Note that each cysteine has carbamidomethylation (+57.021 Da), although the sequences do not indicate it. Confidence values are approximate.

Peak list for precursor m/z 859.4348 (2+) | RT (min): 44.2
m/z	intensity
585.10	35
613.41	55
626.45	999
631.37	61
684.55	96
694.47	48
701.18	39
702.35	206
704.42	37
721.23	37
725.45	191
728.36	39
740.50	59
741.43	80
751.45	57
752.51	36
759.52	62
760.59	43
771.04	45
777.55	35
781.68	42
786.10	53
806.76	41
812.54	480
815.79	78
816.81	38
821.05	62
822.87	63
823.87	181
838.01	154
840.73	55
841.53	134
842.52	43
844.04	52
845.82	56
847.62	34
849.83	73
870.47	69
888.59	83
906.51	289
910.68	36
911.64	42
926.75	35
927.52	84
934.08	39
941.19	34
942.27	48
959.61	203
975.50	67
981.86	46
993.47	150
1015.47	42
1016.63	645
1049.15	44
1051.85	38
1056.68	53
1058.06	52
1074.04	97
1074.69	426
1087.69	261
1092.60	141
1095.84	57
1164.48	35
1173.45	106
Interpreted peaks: y6 = 626.45 | y10 = 1016.63 | y8 = 812.54 | b9 = 906.51 | y11 = 1087.69 | b7 = 702.35 | y9 = 959.61 | y7 = 725.45 | b10 = 993.47 | b11 = 1092.60 | b8-H2O = 741.43 | b10-H2O = 975.50 | b8 = 759.52 | b6 = 631.37 | b6-H2O = 613.41
First choice: SEVSDLAGFSVPEGPVK - 99%
Modified residues: none; Formula: C76H120N18O27; Calculated mass: 1716.8570 Da; Precursor error: -1.2 ppm; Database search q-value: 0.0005; Residues whose order the peaks leave open: S1-L6, P12-K17

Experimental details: The biological source of the sample is Bacillus subtilis subsp. subtilis str. 168. Sample details: strain: 168 trp+; material: cells (intracellular proteins); extract: Lys-C digest; method: LTQ Orbitrap Elite, CID. Fragmentation | CID. Fragment tolerance: 0.5 m/z.